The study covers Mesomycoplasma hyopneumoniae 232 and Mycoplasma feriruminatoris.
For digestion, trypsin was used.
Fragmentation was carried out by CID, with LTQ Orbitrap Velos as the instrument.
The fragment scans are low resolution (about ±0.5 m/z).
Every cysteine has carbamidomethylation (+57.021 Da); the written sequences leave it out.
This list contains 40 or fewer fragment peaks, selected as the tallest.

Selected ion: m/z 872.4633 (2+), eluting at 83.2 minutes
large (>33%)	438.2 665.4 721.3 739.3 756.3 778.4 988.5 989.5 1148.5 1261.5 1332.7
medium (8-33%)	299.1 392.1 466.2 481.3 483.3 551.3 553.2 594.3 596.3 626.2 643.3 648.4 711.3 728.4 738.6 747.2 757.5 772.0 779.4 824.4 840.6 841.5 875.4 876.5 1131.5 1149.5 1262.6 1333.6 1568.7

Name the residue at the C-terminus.
Lysine, i.e. K.

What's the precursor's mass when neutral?
1742.912 Da, which is the difference m/z − 1.00728 multiplied by 2.

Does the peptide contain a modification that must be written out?
No, nothing to report.

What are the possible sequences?
INAIALCIPGPADYQK [0.90]

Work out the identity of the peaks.
- b3, 299.1
- y3, 438.2
- b5-NH3, 466.2
- b5, 483.3
- y4, 553.2
- b6, 596.3
- y6, 721.3
- a7, 728.4
- b7-NH3, 739.3
- b7, 756.3
- b7 isotope, 757.5
- y7, 778.4
- y7 isotope, 779.4
- y8, 875.4
- y9, 988.5
- y9 isotope, 989.5
- y10-NH3, 1131.5
- y10, 1148.5
- y10 isotope, 1149.5
- y11, 1261.5
- y11 isotope, 1262.6
- y12, 1332.7
- y12 isotope, 1333.6